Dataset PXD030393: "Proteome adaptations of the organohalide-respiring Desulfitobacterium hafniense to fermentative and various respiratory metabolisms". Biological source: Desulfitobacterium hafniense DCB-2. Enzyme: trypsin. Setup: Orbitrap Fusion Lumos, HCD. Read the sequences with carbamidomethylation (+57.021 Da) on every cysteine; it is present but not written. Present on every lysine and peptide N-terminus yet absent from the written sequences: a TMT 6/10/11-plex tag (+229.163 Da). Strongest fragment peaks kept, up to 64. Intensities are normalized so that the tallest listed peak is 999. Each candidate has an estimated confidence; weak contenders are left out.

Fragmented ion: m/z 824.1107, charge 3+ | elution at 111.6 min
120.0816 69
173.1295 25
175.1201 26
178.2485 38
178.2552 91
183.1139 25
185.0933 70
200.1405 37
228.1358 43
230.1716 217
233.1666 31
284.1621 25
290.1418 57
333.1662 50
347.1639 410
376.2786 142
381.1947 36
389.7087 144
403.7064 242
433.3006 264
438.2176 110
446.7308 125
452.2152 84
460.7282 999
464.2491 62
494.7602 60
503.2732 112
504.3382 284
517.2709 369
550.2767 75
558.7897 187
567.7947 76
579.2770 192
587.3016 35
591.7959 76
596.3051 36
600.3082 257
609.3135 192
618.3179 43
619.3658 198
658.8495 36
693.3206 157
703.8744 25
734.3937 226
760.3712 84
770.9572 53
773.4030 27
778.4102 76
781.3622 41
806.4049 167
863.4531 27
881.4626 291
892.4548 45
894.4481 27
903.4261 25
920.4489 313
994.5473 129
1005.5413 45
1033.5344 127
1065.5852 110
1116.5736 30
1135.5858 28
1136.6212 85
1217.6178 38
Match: D(-h2o)HDNLNITTVAALFDDAGK - 0.80; alternatively DHD(-h2o)NLNITTVAALFDDAGK - 0.05
Same sequence; the site is what is uncertain.
Protein's organism: Desulfitobacterium hafniense
Peak annotations under the best match:
imm. F 120.0816
int(NL-CO) 200.1405
int(NL) 228.1358
tag ion 230.1716
b3^2 290.1418
b4^2 347.1639
y1 376.2786
b5^2 403.7064
y2 433.3006
b6-NH3^2 452.2152
b6^2 460.7282
b2 464.2491
y3 504.3382
b7^2 517.2709
b8-H2O^2 558.7897
b8^2 567.7947
b3 579.2770
b9-H2O^2 609.3135
b9^2 618.3179
y4 619.3658
b10-H2O^2 658.8495
b4 693.3206
y5 734.3937
a5 778.4102
b5 806.4049
y6-H2O 863.4531
y6 881.4626
a6 892.4548
b6-NH3 903.4261
b6 920.4489
y7 994.5473
a7 1005.5413
b7 1033.5344
y8 1065.5852
b8-H2O 1116.5736
y9 1136.6212
b9-H2O 1217.6178